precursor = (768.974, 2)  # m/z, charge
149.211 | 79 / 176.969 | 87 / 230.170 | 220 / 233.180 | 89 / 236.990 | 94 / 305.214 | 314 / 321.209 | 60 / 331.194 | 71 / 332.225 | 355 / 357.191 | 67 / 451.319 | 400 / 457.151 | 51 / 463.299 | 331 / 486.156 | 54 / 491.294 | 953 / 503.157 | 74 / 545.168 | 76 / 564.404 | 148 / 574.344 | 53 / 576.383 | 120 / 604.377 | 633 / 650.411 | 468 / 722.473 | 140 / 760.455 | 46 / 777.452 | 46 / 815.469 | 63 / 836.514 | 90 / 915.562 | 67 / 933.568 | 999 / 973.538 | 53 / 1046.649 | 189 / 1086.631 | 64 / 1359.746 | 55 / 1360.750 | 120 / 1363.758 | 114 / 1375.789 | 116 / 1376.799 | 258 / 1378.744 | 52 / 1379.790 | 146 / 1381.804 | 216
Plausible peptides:
  (+304.21)-WLPNGTLK(+304.21)	99%
Modifications: a TMTpro tag on the N-terminus and a TMTpro tag on K8
Elemental formula: C60[13C]14H119N13[15N]4O17
Matched intensity: 60%
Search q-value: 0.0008
Measured neutral mass: 1535.933 Da
Order not shown by the fragments: G5-T6
Peak annotations: y1 451.32; y2 564.40; y4 722.47; y5 836.51; y6 933.57; y7 1046.65; b1 491.29; b2 604.38; b4 815.47; b6 973.54; b7 1086.63; y6-H2O 915.56; a1 463.30; a2 576.38; prec-NH3(2+) 760.46; tag ion 305.21

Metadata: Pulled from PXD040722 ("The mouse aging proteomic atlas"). The sample originates from Mus musculus. Conditions of this sample: strain: C57BL/6J; genotype: wild type; mixed in run: ages 6, 15, 24 and 30 months. Proteolytic enzyme: trypsin. Instrument: Orbitrap Fusion Lumos.